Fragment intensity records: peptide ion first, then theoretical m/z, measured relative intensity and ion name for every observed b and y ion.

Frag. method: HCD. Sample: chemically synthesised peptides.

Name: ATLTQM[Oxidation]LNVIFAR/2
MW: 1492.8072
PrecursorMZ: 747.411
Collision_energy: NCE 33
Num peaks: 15
173.092 38 b2
175.119 68 y1
246.156 18 y2
286.176 5 b3
387.224 15 b4
393.224 68 y3
506.309 70 y4
605.377 28 y5
662.318 8 b6
719.420 81 y6
832.504 100 y7
979.539 68 y8
1101.597 21 b10
1107.598 34 y9
1208.646 31 y10

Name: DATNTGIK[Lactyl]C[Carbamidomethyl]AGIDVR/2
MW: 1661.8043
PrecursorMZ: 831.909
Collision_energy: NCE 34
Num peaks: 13
175.119 26 y1
187.071 16 b2
274.187 100 y2
288.119 7 b3
389.214 15 y3
402.162 2 b4
502.298 3 y4
503.210 5 b5
559.320 17 y5
560.231 3 b6
630.357 20 y6
873.431 2 b8
1160.609 15 y10

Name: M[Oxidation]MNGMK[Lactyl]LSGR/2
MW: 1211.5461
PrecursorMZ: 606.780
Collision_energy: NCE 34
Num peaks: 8
175.119 100 y1
232.140 6 y2
279.083 7 b2
319.172 12 y3
432.257 13 y4
632.373 9 y5
763.413 3 y6
820.435 9 y7

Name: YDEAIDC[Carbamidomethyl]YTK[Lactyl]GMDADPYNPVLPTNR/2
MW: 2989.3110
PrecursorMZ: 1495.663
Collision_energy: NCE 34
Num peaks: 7
175.119 31 y1
279.098 15 b2
487.262 100 y4
600.346 21 y5
796.468 58 y7
910.510 25 y8
1170.627 78 y10

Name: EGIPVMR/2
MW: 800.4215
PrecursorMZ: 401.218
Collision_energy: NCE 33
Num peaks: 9
175.119 31 y1
187.071 17 b2
251.644 33 y4(2+)
300.155 2 b3
306.159 22 y2
405.228 31 y3
502.281 100 y4
615.365 2 y5
672.386 3 y6

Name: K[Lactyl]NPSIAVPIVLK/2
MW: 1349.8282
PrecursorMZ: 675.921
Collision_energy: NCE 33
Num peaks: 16
147.113 16 y1
260.197 16 y2
315.166 69 b2
359.265 14 y3
412.219 3 b3
499.251 2 b4
518.842 14 y10(2+)
569.402 100 y5
612.335 2 b5
668.471 14 y6
683.372 2 b6
739.508 37 y7
852.592 18 y8
939.624 20 y9
1036.677 89 y10
1150.719 5 y11

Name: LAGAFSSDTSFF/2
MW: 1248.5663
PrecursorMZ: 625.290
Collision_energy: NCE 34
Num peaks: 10
166.086 100 y1
185.128 19 b2
242.150 24 b3
313.155 35 y2
313.187 13 b4
460.255 9 b5
547.287 3 b6
634.320 3 b7
749.346 7 b8
850.394 5 b9

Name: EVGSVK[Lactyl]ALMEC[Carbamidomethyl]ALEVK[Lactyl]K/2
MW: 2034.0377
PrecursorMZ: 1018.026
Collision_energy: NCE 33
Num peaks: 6
147.113 95 y1
229.118 36 b2
286.140 9 b3
347.229 100 y2
575.340 22 y4
688.424 17 y5

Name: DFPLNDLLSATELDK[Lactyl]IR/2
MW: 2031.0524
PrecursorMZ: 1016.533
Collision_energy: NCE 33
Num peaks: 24
175.119 16 y1
263.103 10 b2
288.203 6 y2
360.155 12 b3
473.239 2 b4
488.319 26 y3
509.282 1 y8(2+)
587.282 3 b5
603.346 10 y4
702.309 1 b6
716.430 12 y5
815.393 3 b7
845.473 12 y6
885.486 5 y15(2+)
928.477 1 b8
946.520 28 y7
1017.557 31 y8
1104.589 100 y9
1217.674 63 y10
1330.758 23 y11
1445.785 18 y12
1559.828 22 y13
1672.912 5 y14
1769.964 3 y15

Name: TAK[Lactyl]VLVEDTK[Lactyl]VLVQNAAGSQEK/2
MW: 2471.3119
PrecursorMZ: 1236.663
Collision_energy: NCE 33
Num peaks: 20
147.113 14 y1
276.155 14 y2
373.208 100 b3
472.277 42 b4
491.246 18 y4
548.267 27 y5
585.361 28 b5
619.305 29 y6
684.429 10 b6
690.342 27 y7
804.385 36 y8
932.443 24 y9
1031.512 39 y10
1144.596 44 y11
1243.664 33 y12
1443.780 15 y13
1544.828 15 y14
1659.855 10 y15
1788.897 13 y16
1887.966 10 y17

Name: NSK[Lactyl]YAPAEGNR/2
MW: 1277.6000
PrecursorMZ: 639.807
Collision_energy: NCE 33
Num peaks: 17
175.119 6 y1
202.082 4 b2
289.162 2 y2
322.162 4 y6(2+)
346.183 13 y3
357.680 1 y7(2+)
402.198 49 b3
475.226 4 y4
539.270 2 y9(2+)
546.263 5 y5
565.262 4 b4
636.299 2 b5
643.316 100 y6
714.353 73 y7
877.416 90 y8
1077.532 13 y9
1164.564 1 y10

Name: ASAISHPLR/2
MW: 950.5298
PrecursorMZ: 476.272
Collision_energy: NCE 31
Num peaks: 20
159.076 19 b2
175.119 28 y1
230.114 32 b3
261.661 9 y4(2+)
288.203 3 y2
305.177 14 y5(2+)
343.198 5 b4
361.719 25 y6(2+)
385.256 49 y3
397.238 25 y7(2+)
430.230 4 b5
440.754 28 y8(2+)
522.315 30 y4
567.289 5 b6
609.347 100 y5
664.341 2 b7
722.431 29 y6
777.425 1 b8
793.468 20 y7
880.500 6 y8

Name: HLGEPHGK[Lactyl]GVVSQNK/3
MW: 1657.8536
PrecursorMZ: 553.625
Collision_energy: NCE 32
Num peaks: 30
131.081 8 y2(2+)
147.113 66 y1
251.150 100 b2
261.156 50 y2
267.637 6 b5(2+)
308.172 9 b3
336.167 52 b6(2+)
389.214 3 y3
437.214 76 b4
464.735 42 b8(2+)
476.246 26 y4
493.246 17 b9(2+)
494.775 8 y9(2+)
534.267 9 b5
542.780 40 b10(2+)
563.304 25 y10(2+)
575.315 29 y5
592.315 27 b11(2+)
611.831 83 y11(2+)
635.831 35 b12(2+)
671.326 16 b6
674.383 3 y6
704.863 6 y13(2+)
731.405 38 y7
761.405 70 y14(2+)
931.521 11 y8
988.542 37 y9
1084.553 10 b10
1183.622 5 b11
1222.654 5 y11